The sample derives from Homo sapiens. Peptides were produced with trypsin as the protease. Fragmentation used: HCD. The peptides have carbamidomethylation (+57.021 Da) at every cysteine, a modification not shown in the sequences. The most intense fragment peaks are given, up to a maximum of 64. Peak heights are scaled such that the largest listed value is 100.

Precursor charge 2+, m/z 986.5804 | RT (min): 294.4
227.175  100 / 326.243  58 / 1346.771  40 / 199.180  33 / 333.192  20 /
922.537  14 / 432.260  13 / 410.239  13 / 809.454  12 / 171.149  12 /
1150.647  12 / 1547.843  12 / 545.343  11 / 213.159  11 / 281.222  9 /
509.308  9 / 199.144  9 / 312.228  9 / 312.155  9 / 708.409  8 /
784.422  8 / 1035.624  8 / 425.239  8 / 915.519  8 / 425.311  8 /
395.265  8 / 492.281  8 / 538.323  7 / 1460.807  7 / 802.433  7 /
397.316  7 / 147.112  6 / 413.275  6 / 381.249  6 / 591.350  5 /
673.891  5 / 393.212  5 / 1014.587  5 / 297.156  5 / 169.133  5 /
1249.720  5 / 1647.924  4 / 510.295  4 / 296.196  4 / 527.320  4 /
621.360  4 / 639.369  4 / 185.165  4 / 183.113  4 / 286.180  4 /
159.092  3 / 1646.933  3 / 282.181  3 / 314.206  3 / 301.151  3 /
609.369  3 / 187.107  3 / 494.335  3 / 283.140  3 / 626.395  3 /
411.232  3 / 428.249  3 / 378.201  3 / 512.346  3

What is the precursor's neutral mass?
Applying (m/z − 1.00728) × 2 yields 1971.146 Da.

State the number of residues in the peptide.
The peptide is 17 residues long.

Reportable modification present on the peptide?
None.

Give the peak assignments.
227.175 = b2; 326.243 = b3; 1346.771 = y11; 199.180 = a2; 333.192 = y2; 922.537 = y7; 432.260 = y3; 809.454 = y6; 171.149 = int(VV-CO); 1150.647 = y9; 1547.843 = y13; 545.343 = y4; 213.159 = int(LV); 509.308 = y8-H2O++; 199.144 = int(VV); 312.228 = int(LVV); 312.155 = int(PVD); 708.409 = y5; 1035.624 = y8; 425.239 = int(PVDI); 425.311 = b4; 538.323 = int(PVDIL); 1460.807 = y12; 397.316 = a4; 147.112 = y1; 673.891 = y11++; 1249.720 = y10; 639.369 = int(PVDILT); 185.165 = int(LV-CO); 159.092 = immonium W; 301.151 = int(VSN); 187.107 = int(VS); 494.335 = b5-H2O; 283.140 = int(VSN-H2O); 378.201 = int(LTY); 512.346 = b5

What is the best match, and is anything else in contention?
ILVVSNPVDILTYIVWK
Certainty: high, 99%
Other contenders: nothing close

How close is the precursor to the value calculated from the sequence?
Taking 986.5795 as the calculated m/z, the error equals +0.9 ppm.

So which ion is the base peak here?
m/z 227.175 is labelled b2, which refers to the first 2 residues (IL), charge 1+.

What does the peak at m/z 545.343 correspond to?
The signal at m/z 545.343 is annotated y4: the last 4 residues (IVWK), charge 1+.

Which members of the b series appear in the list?
b2, b3, b4 and b5.